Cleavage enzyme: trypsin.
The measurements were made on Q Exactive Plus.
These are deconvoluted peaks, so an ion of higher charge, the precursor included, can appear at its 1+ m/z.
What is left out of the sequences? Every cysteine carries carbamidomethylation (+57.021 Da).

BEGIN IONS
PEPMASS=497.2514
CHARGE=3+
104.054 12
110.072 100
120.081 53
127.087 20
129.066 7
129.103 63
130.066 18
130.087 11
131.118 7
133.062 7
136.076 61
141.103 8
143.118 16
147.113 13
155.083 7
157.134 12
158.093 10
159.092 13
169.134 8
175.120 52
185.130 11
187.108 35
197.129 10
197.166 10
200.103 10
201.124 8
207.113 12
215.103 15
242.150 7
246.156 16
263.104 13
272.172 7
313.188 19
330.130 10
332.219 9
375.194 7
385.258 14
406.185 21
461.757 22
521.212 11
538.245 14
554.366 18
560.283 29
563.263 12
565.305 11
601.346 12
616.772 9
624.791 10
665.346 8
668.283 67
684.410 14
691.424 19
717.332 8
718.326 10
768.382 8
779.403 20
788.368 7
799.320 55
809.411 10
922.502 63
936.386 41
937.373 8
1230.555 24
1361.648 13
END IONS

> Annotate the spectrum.
* 175.120 = y1 +R
* 246.156 = y2 +A
* 406.185 = y3 +C
* 521.212 = y4 +D
* 668.283 = y5 +F
* 799.320 = y6 +M
* 936.386 = y7 +H
* 624.791 = y10++ +QAL
* 1361.648 = y11 +L
* 554.366 = b5
* 691.424 = b6 +H
* 158.093 = y1-NH3
* 1230.555 = y10-H2O
* 157.134 = int. AL-CO
* 185.130 = int. AL
* 200.103 = int. QA
* 242.150 = int. LQ
* 263.104 = int. FD
* 313.188 = int. LQA
* 104.054 = immonium M
* 110.072 = immonium H
* 120.081 = immonium F

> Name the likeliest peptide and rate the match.
KLQALHMFDCAR (99%)

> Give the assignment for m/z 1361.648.
The peak at m/z 1361.648 comes from y11, that is, the last 11 residues (LQALHMFDCAR), charge 1+.

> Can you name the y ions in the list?
y1, y2, y3, y4, y5, y6, y7, y10 and y11.

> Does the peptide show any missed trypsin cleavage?
The number of missed sites is 1: after K1.